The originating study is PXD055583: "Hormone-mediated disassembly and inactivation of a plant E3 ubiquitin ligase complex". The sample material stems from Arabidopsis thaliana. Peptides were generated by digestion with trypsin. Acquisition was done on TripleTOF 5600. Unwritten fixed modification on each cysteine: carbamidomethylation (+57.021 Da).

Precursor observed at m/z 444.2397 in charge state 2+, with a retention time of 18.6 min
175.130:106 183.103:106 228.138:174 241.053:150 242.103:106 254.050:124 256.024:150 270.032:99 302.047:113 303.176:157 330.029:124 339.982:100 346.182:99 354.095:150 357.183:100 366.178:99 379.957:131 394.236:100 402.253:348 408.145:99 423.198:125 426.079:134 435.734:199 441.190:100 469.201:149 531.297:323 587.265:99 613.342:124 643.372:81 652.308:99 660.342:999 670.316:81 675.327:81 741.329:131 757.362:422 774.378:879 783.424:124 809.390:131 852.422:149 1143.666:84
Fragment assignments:
228.138 b2
357.183 b3
402.253 y3
469.201 b4-NH3
531.297 y4
660.342 y5
757.362 y6-NH3
Proposed sequence: LNEEVQR
Reliability: high, 98%
Next best: none close
Elemental formula: C36H62N12O14 | Precursor error: +15.8 ppm | Matched intensity: 35% | Bonds covered: 3 of 6 | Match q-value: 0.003 | Neutral mass: 886.465 Da | Order not fixed by the main ion series: L1-N2, V5-R7